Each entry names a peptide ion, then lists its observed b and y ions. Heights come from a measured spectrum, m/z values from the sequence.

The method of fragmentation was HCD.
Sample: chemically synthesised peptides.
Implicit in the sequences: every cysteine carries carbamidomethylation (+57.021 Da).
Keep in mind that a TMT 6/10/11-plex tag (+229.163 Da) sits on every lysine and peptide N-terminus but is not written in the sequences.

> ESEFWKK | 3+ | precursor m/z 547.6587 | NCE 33
359.213   549 b1
367.270   160 y2^2+
376.276   529 y1
446.245   170 b2
460.310   280 y3^2+
533.844   749 y4^2+
575.287   470 b3
598.366   190 y5^2+
633.350   370 b6^2+
641.882   999 y6^2+
722.356   240 b4
733.534   80 y2
908.435   80 b5

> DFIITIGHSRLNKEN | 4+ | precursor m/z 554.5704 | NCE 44
133.061   40 y1
345.197   599 b1
492.266   999 b2
545.314   90 y7^2+
605.350   769 b3
607.343   50 b9^2+
613.844   30 y8^2+
619.361   30 y3
642.354   200 y9^2+
698.897   70 y10^2+
718.434   190 b4
733.404   50 y4
749.420   60 y11^2+
819.481   60 b5
846.488   50 y5

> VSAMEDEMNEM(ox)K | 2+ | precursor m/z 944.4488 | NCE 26
329.239   639 b1
376.276   190 y1
416.271   110 b2
487.308   250 b3
523.311   270 y2
618.348   210 b4
747.391   430 b5
862.418   999 b6
897.437   280 y5
991.460   460 b7
1026.480   739 y6
1122.501   210 b8
1141.507   390 y7
1236.544   240 b9
1270.549   300 y8
1365.586   330 b10
1401.590   310 y9
1472.627   130 y10
1512.622   250 b11
1559.659   689 y11

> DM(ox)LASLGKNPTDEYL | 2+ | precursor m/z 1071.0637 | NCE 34
295.165   75 y2
345.197   924 b1
492.233   200 b2
605.317   175 b3
645.878   300 b8^2+
676.354   200 b4
702.900   649 b9^2+
737.335   225 y6
763.386   225 b5
801.950   125 b11^2+
851.378   50 y7
859.463   999 b12^2+
876.470   75 b6
923.985   475 b13^2+
933.491   75 b7
1005.516   300 b14^2+
1208.636   100 y8
1265.657   350 y9
1378.742   150 y10
1404.792   75 b9
1465.774   225 y11
1536.811   150 y12
1649.895   50 y13

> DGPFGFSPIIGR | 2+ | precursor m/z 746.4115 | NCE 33
175.119   320 y1
232.140   170 y2
345.197   999 b1
402.219   290 b2
458.309   10 y4
499.271   30 b3
555.361   130 y5
574.317   40 y11^2+
642.393   120 y6
646.340   140 b4
703.361   120 b5
789.462   60 y7
846.483   130 y8
850.430   140 b6
937.462   250 b7
993.552   30 y9
1034.514   10 b8
1090.604   120 y10
1147.626   569 y11
1260.683   50 b10
1317.704   50 b11

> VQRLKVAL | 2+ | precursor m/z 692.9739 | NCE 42
203.139   50 y2
329.239   999 b1
457.297   490 b2
542.374   919 b5^2+
591.908   659 b6^2+
613.398   759 b3
627.427   490 b7^2+
659.465   490 y4
726.482   450 b4
772.549   470 y5
928.651   110 y6
1056.709   240 y7

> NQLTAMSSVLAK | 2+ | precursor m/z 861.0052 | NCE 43
344.213   639 b1
376.276   999 y1
447.313   440 y2
472.272   779 b2
560.397   270 y3
585.356   340 b3
659.465   100 y4
686.403   360 b4
746.497   60 y5
757.441   350 b5
833.529   140 y6
888.481   210 b6
964.570   80 y7
975.513   80 b7
1062.545   110 b8
1345.735   50 b11

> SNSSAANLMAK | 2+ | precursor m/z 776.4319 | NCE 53
317.202   869 b1
376.276   470 y1
403.244   440 y5^2+
431.245   649 b2
447.313   300 y2
474.281   30 y7^2+
518.277   679 b3
578.353   130 y3
605.309   999 b4
676.346   729 b5
691.437   30 y4
747.383   370 b6
861.426   380 b7

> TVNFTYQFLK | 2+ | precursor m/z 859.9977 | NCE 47
331.218   999 b1
376.276   519 y1
430.286   500 b2
489.360   180 y2
544.329   629 b3
636.428   100 y3
691.398   190 b4
792.445   140 b5
955.509   40 b6
1028.598   10 y6
1083.567   30 b7

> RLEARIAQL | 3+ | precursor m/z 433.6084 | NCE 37
132.102   666 y1
193.639   389 b1^2+
250.181   28 b2^2+
260.160   55 y2
314.703   333 b3^2+
350.221   83 b4^2+
386.271   83 b1
428.272   805 b5^2+
484.814   389 b6^2+
520.332   999 b7^2+
584.362   194 b8^2+
628.398   28 b3
671.420   139 y6
699.435   55 b4
800.462   111 y7
913.547   83 y8

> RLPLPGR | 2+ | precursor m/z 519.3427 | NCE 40
175.119   999 y1
232.140   40 y2
270.169   20 y5^2+
329.193   350 y3
355.250   130 b4^2+
386.271   579 b1
403.776   80 b5^2+
442.277   120 y4
499.355   80 b2
539.330   539 y5
596.408   30 b3
652.414   490 y6
709.492   190 b4
806.545   20 b5

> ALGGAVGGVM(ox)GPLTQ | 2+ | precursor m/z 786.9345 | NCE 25
147.076   200 y1
248.124   999 y2
301.207   60 b1
361.208   20 y3
414.291   110 b2
458.261   500 y4
471.313   40 b3
515.282   669 y5
528.334   50 b4
599.371   300 b5
662.318   390 y6
698.440   749 b6
755.461   280 b7
761.386   20 y7
812.483   260 b8
818.408   30 y8
875.429   130 y9
911.551   919 b9
974.498   30 y10
1058.587   859 b10
1115.608   619 b11
1325.745   310 b13
1426.793   60 b14

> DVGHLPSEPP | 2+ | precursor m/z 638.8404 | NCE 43
116.071   220 y1
213.123   999 y2
345.197   210 b1
376.219   40 b5^2+
444.266   130 b2
501.287   420 b3
638.346   639 b4
751.430   140 b5

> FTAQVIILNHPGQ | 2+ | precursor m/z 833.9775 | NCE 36
147.076   230 y1
204.098   310 y2
301.151   869 y3
377.239   160 b1
438.210   100 y4
478.286   150 b2
549.323   170 b3
552.253   70 y5
665.337   50 y6
677.382   639 b4
683.906   110 b10^2+
732.432   30 b11^2+
760.943   30 b12^2+
776.450   999 b5
778.421   30 y7
889.534   919 b6
891.505   20 y8
990.573   10 y9
1002.619   519 b7
1115.703   250 b8
1229.745   230 b9
1366.804   20 b10